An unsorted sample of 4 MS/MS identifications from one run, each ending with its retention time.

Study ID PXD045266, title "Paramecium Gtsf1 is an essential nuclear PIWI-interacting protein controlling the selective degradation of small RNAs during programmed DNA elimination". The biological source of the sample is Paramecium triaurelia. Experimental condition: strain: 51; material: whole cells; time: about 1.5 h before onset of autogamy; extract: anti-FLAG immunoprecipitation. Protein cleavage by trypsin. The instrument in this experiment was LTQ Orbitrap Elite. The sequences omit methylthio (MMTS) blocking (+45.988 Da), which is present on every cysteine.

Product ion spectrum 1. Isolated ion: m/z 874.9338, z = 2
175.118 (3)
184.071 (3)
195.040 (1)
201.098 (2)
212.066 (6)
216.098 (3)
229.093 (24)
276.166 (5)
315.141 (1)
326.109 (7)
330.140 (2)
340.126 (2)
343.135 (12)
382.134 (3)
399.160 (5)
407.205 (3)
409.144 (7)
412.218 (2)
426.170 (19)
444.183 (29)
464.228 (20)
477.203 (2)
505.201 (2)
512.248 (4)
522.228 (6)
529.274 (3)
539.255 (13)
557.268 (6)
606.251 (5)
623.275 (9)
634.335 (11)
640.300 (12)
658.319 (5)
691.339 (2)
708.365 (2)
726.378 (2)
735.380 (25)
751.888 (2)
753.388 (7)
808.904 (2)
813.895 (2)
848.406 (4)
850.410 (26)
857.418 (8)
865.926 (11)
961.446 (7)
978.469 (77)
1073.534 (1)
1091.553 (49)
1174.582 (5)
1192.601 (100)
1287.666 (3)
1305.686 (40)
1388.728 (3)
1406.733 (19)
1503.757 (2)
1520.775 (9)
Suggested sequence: NNNTLTIQDTGIGMTR [99%]
Peaks accounted for: y1 175.118, a2 201.098, b2-NH3 212.066, NT internal 216.098, b2 229.093, y2 276.166, a3 315.141, b3-NH3 326.109, NNT internal 330.140, b3 343.135, y3 407.205, b4-H2O 426.170, b4 444.183, y4 464.228, a5 529.274, b5-H2O 539.255, b5 557.268, y6 634.335, b6-H2O 640.300, b6 658.319, y7 735.380, y14-H2O^2 751.888, b7-H2O 753.388, y15-H2O^2 808.904, y8 850.410, parent-H2O^2 865.926, y9-NH3 961.446, y9 978.469, y10-H2O 1073.534, y10 1091.553, y11-H2O 1174.582, y11 1192.601, y12-H2O 1287.666, y12 1305.686, y13-H2O 1388.728, y13 1406.733, y14-NH3 1503.757, y14 1520.775
tR = 75.6 min

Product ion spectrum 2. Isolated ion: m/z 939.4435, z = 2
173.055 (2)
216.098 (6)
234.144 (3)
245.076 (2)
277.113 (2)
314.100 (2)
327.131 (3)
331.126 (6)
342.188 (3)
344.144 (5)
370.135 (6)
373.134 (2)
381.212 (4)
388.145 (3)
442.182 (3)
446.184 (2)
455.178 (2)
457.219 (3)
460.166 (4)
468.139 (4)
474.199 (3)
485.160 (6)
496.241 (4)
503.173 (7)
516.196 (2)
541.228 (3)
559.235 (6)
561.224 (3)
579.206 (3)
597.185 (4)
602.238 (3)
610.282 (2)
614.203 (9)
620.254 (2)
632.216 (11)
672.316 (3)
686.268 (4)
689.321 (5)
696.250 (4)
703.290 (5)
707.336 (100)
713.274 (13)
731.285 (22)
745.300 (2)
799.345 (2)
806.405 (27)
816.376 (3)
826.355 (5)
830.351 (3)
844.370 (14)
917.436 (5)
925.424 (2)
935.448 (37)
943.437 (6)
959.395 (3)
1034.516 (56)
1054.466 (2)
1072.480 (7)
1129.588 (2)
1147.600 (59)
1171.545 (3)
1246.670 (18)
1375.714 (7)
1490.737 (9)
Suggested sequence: GDSQDEVIVEVPNDFSK [99%]
Peaks accounted for: b2 173.055, SQ internal 216.098, y2 234.144, DE internal 245.076, PND internal 327.131, DSQ internal 331.126, DEV internal 344.144, b4-H2O 370.135, QDE internal 373.134, y3 381.212, b4 388.145, SQDE internal 460.166, PNDF internal 474.199, b5-H2O 485.160, y4 496.241, b5 503.173, y5 610.282, b6-H2O 614.203, b6 632.216, y6-H2O 689.321, a7 703.290, y6 707.336, b7-H2O 713.274, b7 731.285, y7 806.405, a8 816.376, b8-H2O 826.355, b8 844.370, y8-H2O 917.436, b9-H2O 925.424, y8 935.448, b9 943.437, y9 1034.516, b10-H2O 1054.466, b10 1072.480, y10-H2O 1129.588, y10 1147.600, b11 1171.545, y11 1246.670, y12 1375.714, y13 1490.737
tR = 87.9 min

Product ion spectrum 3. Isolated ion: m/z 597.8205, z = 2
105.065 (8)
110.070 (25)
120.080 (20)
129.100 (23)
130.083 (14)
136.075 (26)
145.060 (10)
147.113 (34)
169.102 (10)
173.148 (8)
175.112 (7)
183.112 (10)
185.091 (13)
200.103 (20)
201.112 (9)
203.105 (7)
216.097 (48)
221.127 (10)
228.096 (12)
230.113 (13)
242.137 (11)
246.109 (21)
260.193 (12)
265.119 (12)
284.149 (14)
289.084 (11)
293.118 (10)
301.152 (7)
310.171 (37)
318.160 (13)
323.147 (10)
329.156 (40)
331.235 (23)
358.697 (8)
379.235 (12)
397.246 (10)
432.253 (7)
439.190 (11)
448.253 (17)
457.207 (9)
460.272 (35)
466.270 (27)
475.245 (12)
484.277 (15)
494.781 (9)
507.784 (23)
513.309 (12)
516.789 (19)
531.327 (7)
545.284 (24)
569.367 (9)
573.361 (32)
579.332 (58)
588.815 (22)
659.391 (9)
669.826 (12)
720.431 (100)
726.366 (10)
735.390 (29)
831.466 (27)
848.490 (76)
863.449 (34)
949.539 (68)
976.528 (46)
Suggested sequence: SGTTQFIEAIK [99%]
Peaks accounted for: imm. F 120.080, b2 145.060, y1 147.113, TT-H2O internal 185.091, TT internal 203.105, b3-H2O 228.096, TQ internal 230.113, b3 246.109, y2 260.193, y3 331.235, b5-H2O 457.207, y4 460.272, y8-H2O^2 466.270, y9-H2O^2 516.789, y5 573.361, parent-H2O^2 588.815, y6 720.431, y7-NH3 831.466, y7 848.490, y8 949.539
tR = 71.4 min

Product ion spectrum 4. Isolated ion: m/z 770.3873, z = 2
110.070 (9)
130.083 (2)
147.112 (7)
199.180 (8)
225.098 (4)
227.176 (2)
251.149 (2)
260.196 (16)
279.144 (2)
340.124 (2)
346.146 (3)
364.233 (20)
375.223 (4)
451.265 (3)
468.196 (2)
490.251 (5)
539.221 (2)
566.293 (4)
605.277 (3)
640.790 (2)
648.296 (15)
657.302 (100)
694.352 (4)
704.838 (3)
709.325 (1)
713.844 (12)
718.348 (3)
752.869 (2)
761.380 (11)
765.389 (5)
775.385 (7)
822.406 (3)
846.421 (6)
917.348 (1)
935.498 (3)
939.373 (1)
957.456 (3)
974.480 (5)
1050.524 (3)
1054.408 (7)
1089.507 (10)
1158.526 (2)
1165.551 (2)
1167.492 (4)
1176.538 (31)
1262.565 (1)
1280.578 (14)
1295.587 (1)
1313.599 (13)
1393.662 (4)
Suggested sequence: IIHSDQAGLDDDIK [99%]
Peaks accounted for: imm. H 110.070, y1 147.112, a2 199.180, HS internal 225.098, b2 227.176, IH internal 251.149, y2 260.196, HSD internal 340.124, b3 364.233, y3 375.223, b4 451.265, y4 490.251, b5 566.293, y5 605.277, b12^2 640.790, y12-H2O^2 648.296, y12^2 657.302, b6 694.352, y13-H2O^2 704.838, y13^2 713.844, parent-H2O^2 761.380, b7 765.389, y7 775.385, b8 822.406, y8 846.421, b9 935.498, y9-NH3 957.456, y9 974.480, b10 1050.524, y10 1089.507, y11-H2O 1158.526, b11 1165.551, y11 1176.538, b12-H2O 1262.565, b12 1280.578, y12-H2O 1295.587, y12 1313.599, b13 1393.662
tR = 48.2 min